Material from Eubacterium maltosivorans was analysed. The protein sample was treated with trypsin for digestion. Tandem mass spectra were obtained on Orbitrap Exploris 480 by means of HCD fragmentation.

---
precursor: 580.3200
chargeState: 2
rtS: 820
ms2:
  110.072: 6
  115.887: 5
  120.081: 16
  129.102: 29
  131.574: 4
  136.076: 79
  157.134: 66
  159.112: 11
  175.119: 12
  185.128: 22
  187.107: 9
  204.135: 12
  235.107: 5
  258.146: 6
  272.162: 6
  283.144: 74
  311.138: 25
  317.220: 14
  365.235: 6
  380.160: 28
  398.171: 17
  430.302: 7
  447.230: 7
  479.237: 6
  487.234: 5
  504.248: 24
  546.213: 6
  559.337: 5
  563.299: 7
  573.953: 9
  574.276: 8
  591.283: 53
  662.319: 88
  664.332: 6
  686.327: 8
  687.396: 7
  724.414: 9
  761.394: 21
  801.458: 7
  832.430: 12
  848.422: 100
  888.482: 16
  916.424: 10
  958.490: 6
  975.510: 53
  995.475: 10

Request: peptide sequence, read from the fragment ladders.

Charge 2+ and m/z 580.3200 put the neutral mass of the precursor at 1158.625 Da.

With water plus a proton (19.018) as the starting point, the y ladder from the C-terminus reads:
y2 204.135: +185.117 = a gap consistent with G + K
y3 317.220: +113.085 = L/I
y4 430.302: +113.082 = L/I
y5 559.337: +129.035 = E
y6 687.396: +128.059 = Q
y7 801.458: +114.062 = N
y8 888.482: +87.024 = S
y9 975.510: +87.028 = S
Remaining mass between the last y ion and MH+: 184.12 = a gap consistent with A + L/I

b series, N-terminal end first, starting from the mass of a proton (1.007):
b2 185.128: +184.121 = a gap consistent with A + L/I
b3 272.162: +87.034 = S

So far the sequence reads [184.121 Da]SSNQELL[185.117 Da], with masses in place of the unread parts. L is written for L/I.

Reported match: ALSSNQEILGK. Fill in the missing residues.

- AL: calculated 184.121, observed 184.121
- GK: calculated 185.116, observed 185.117
Its calculated mass is 1158.624 Da, and the precursor gives 1158.625.

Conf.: 0.99
Identified fragments: 157.134 a2 | 975.510 y9 | 129.102 y1-H2O | 185.128 b2 | 888.482 y8 | 317.220 y3 | 204.135 y2 | 187.107 y2-NH3 | 430.302 y4 | 687.396 y6 | 801.458 y7 | 958.490 y9-NH3 | 272.162 b3 | 559.337 y5
Likely also present: YFSVASGGGTGR, charge 2, m/z 579.78; its peaks: 175.119 y1 | 311.138 b2 | 398.171 b3 | 447.230 y5 | 591.283 y7 | 662.319 y8 | 761.394 y9 | 848.422 y10